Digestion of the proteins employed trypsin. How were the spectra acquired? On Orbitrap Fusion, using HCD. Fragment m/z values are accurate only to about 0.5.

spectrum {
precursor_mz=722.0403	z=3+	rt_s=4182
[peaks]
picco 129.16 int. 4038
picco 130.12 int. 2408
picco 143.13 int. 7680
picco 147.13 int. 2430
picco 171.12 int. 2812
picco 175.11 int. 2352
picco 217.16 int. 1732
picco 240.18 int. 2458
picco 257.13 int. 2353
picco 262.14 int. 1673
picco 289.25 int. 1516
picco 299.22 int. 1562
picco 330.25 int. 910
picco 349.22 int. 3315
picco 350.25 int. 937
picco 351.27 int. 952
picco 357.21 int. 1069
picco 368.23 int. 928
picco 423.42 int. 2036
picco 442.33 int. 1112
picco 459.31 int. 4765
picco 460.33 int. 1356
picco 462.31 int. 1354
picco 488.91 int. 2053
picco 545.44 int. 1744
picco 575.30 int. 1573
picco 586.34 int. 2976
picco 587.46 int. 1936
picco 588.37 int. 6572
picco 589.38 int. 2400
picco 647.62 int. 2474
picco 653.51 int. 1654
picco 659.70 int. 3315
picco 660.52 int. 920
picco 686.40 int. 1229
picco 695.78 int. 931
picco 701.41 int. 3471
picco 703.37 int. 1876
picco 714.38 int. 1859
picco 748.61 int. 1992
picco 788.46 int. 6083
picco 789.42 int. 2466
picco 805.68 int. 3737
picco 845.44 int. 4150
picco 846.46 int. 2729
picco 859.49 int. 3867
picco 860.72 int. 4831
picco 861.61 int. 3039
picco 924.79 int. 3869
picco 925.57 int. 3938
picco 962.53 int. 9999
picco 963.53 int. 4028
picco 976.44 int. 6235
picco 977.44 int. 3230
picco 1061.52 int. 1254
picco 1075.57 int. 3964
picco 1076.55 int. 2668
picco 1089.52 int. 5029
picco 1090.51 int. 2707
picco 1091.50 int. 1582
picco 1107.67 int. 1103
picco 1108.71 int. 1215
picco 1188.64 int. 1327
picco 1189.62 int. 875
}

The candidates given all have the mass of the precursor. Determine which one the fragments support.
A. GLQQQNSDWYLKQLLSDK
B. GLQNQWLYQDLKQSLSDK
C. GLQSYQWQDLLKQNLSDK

A = GLQQQNSDWYLKQLLSDK.

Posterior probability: 99%
Marked peaks:
- 147.13: y1
- 262.14: y2
- 349.22: y3
- 175.11: y3^2
- 462.31: y4
- 575.30: y5
- 703.37: y6
- 1107.67: y9
- 647.62: y10^2
- 748.61: y12^2
- 805.68: y13^2
- 171.12: b2
- 299.22: b3
- 129.16: y1-18
- 686.40: y6-17
- 545.44: y9-18^2
- 143.13: a2
- 350.25: y3 M+1